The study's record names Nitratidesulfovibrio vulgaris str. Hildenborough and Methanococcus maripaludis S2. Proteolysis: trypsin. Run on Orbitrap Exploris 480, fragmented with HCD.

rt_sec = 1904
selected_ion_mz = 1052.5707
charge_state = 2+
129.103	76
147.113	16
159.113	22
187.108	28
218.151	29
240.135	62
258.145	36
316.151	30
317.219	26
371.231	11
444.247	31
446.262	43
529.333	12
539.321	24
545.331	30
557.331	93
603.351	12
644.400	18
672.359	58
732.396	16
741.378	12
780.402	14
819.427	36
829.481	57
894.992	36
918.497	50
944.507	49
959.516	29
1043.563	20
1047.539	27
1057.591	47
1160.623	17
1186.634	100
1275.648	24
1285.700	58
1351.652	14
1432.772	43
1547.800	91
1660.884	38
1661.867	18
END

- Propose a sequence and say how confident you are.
  1. SVEKIDFVELDGQVVEVAK - 0.99

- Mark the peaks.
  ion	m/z
y11	1186.634
b5	557.331
y14	1547.800
y1-H2O	129.103
internal EK-H2O	240.135
y12	1285.700
b6	672.359
y8	829.481
b8	918.497
y9	944.507
y10	1057.591
y13	1432.772
y4	446.262
y15	1660.884
y16 2+	894.992
b7	819.427
internal EK	258.145
b4	444.247
y5	545.331
b3	316.151
y17 2+	959.516
y2	218.151
b2	187.108
b9	1047.539
y3	317.219
b11	1275.648
b5-H2O	539.321
a2	159.113
prec-H2O 2+	1043.563
y6	644.400
b10	1160.623
y1	147.113
b14 2+	780.402
a5	529.333
internal EKI	371.231

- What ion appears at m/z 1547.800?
  Assignment for m/z 1547.800: y14, i.e. the last 14 residues (DFVELDGQVVEVAK), charge 1+.